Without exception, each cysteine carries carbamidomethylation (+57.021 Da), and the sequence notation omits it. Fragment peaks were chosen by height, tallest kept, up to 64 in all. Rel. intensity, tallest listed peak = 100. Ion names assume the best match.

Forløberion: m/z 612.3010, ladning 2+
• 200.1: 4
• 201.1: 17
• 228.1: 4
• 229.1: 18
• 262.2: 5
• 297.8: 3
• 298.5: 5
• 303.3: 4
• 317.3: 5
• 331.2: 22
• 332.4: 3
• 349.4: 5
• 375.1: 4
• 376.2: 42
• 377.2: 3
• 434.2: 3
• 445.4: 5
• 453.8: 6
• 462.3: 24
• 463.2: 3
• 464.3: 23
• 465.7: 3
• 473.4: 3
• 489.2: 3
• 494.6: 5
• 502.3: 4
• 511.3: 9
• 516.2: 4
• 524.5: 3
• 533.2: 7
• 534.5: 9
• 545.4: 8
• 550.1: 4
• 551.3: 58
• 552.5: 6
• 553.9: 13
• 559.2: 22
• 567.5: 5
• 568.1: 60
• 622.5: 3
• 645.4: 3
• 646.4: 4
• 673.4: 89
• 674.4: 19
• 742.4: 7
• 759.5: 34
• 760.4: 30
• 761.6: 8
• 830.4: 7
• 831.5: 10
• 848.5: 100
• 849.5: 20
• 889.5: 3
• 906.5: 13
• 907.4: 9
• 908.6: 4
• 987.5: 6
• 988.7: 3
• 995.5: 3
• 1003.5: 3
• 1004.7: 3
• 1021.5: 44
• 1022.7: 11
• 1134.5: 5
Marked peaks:
mz,ion
317.3,y3
464.3,y4
551.3,y5
622.5,y6
848.5,y8
995.5,y9
229.1,b2
376.2,b3
473.4,b4
673.4,b6
760.4,b7
1021.5,b9
1134.5,b10
533.2,y5-18
830.4,y8-18
831.5,y8-17
742.4,b7-18
889.5,b8-18
1003.5,b9-18
201.1,a2
645.4,a6
377.2,b3 isotope
552.5,y5 isotope
674.4,b6 isotope
761.6,b7 isotope
849.5,y8 isotope
Putative peptide: DLFPEASFNLA (0.99)
Modifications: none
Chemical formula: C57H82N12O18
Calculated mass: 1222.5870 Da
Intensity explained: 61%
Bond coverage: 9 of 10
Residues whose order the peaks leave open: D1-L2

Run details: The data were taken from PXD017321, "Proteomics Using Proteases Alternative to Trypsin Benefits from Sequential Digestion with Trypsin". organism=Schizosaccharomyces pombe OY26. Sample conditions: strain: oy26; material: whole cell lysate; extract: in-gel digest with AspN. enzyme=Asp-N. The measurements used LTQ Orbitrap Elite as the mass spectrometer and CID for fragmentation. Fragment masses are of low resolution, good to about 0.5 m/z.